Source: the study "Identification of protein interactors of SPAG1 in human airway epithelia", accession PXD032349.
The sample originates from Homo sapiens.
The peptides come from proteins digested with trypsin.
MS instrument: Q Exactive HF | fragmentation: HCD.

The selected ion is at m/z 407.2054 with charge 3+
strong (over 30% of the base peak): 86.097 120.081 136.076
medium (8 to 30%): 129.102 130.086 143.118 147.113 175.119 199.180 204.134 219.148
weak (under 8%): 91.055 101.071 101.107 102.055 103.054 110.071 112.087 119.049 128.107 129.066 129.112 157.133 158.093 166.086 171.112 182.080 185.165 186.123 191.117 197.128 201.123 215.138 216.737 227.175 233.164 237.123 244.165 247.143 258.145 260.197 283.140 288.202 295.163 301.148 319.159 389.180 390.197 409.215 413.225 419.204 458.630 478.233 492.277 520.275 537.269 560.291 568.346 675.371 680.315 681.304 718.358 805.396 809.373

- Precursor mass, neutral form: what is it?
  Result 1218.594 Da; calc: (m/z − 1.00728) × 3.

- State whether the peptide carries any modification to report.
  No, none.

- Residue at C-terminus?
  Lysine, K.

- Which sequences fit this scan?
  KYDIYFADGK - high

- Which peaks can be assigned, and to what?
  86.097 = imm(L/I), 101.107 = a1, 120.081 = imm(F), 129.102 = y1-H2O, 130.086 = y1-NH3, 136.076 = imm(Y), 147.113 = y1, 186.123 = y2-H2O, 204.134 = y2, 301.148 = y3-H2O, 319.159 = y3, 389.180 = b3-H2O, 390.197 = y4, 492.277 = a4, 520.275 = b4, 537.269 = y5

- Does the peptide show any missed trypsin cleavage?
  1 altogether: after K1.